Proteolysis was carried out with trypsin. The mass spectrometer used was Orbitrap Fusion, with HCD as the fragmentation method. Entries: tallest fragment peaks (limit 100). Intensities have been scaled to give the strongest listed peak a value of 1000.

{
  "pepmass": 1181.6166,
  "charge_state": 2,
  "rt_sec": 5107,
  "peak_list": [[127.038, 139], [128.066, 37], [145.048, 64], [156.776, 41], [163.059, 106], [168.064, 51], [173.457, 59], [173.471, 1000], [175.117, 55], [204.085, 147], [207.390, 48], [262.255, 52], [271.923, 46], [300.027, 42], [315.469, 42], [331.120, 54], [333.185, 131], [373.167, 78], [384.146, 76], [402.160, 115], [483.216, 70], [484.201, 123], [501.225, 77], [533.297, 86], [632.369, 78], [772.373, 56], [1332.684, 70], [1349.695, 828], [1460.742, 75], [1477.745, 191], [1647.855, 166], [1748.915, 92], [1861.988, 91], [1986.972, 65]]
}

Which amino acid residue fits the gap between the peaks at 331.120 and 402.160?
The match is alanine (A): gap 71.040, residue mass 71.037.

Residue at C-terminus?
R, arginine.

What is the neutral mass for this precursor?
2361.219 Da, which is the difference m/z − 1.00728 multiplied by 2.

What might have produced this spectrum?
QDSAVLTGLQPDTQYLVTVSAR
Probability: 99%
Could also be: none

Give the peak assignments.
- 175.12: y1
- 333.19: y3
- 533.30: y5
- 632.37: y6
- 1349.70: y12
- 1477.75: y13
- 1647.86: y15
- 1748.92: y16
- 1861.99: y17
- 331.12: b3
- 402.16: b4
- 501.23: b5
- 772.37: b8
- 1332.68: y12-NH3
- 1460.74: y13-NH3
- 384.15: b4-H2O
- 483.22: b5-H2O
- 484.20: b5-NH3
- 373.17: internal DSAV

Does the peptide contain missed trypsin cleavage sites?
No, none.

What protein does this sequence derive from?
von Willebrand factor A domain-containing protein 1 (ROHU_011611, A0A498LIX0), residues 382 to 403; number of other genes with the same peptide: 1.

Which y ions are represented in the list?
y1, y3, y5, y6, y12, y13, y15, y16 and y17.